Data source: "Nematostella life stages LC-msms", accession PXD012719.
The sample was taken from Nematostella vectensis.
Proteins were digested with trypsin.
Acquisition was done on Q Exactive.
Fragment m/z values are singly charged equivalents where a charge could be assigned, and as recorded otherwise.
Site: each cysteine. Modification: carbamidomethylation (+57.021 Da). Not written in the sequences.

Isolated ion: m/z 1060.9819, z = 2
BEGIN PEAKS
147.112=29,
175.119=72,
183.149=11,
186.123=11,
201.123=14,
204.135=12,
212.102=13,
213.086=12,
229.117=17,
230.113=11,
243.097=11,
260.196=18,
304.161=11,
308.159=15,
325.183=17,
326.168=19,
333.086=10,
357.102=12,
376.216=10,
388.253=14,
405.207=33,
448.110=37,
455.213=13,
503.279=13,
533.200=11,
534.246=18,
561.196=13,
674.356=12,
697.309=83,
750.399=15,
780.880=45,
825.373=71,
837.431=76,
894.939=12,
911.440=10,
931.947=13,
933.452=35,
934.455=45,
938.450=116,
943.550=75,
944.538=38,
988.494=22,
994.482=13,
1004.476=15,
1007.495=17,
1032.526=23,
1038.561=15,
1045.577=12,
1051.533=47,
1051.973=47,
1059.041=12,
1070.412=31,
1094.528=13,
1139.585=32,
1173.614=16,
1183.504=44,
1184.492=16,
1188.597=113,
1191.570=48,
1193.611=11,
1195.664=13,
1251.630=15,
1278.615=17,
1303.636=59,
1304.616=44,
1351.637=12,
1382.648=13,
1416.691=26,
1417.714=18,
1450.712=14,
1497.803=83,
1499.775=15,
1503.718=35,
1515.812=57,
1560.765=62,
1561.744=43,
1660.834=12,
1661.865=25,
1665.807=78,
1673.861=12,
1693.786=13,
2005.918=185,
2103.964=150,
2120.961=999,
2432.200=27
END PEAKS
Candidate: DGCDLGSLDHLLQYETER
Estimated confidence: 0.99
Close rivals: n/a
Elemental formula: C88H137N25O34S
Calculated monoisotopic mass: 2119.9480 Da
Explained intensity: 62%
Protein's organism: Nematostella vectensis
Observed mass: 2119.949 Da
Order not shown by the fragments: G2-C3
Interpreted peaks:
ion	m/z
y1	175.119
y2	304.161
b3	333.086
y3	405.207
b4	448.110
a5	533.200
y4	534.246
b5	561.196
y5	697.309
y13++	780.880
y6	825.373
y14++	837.431
y15++	894.939
y7	938.450
y17-H2O++	994.482
y8	1051.533
precursor-H2O++	1051.973
b10	1070.412
b11	1183.504
y9	1188.597
y10	1303.636
y11	1416.691
y12	1503.718
y13	1560.765
y14	1673.861
y17	2005.918
precursor	2120.961